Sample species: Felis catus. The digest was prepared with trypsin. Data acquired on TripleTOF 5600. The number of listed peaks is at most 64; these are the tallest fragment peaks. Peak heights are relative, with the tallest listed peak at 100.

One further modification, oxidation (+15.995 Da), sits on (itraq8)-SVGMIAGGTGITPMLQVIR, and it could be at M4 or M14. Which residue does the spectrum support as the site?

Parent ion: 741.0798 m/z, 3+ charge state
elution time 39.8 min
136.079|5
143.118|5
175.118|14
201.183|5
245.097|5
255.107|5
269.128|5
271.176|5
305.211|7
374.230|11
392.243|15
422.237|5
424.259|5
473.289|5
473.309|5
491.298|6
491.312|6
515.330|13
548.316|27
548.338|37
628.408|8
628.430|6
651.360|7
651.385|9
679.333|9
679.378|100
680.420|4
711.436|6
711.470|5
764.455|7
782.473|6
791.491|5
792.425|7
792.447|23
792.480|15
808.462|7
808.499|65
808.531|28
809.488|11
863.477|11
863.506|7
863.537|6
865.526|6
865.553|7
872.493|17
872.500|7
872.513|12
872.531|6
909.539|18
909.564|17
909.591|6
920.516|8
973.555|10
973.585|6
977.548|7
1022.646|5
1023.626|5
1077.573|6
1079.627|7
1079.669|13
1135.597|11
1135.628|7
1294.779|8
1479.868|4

b4 at 679.378, b5 at 792.447 and b10 at 1135.597 can be explained by M14 but not by M4. The answer is M14, corresponding to (itraq8)-SVGMIAGGTGITPM(ox)LQVIR.

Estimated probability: 99%
Ions assigned: 175.118 is y1, 515.330 is y4, 628.408 is y5, 872.500 is y7, 973.555 is y8, 651.360 is y12++, 392.243 is b1, 491.312 is b2, 548.338 is b3, 679.378 is b4, 792.447 is b5, 863.506 is b6, 920.516 is b7, 977.548 is b8, 1135.597 is b10, 271.176 is y2-NH3, 808.499 is y7-CH4SO, 473.309 is b2-H2O, 305.211 is cleaved tag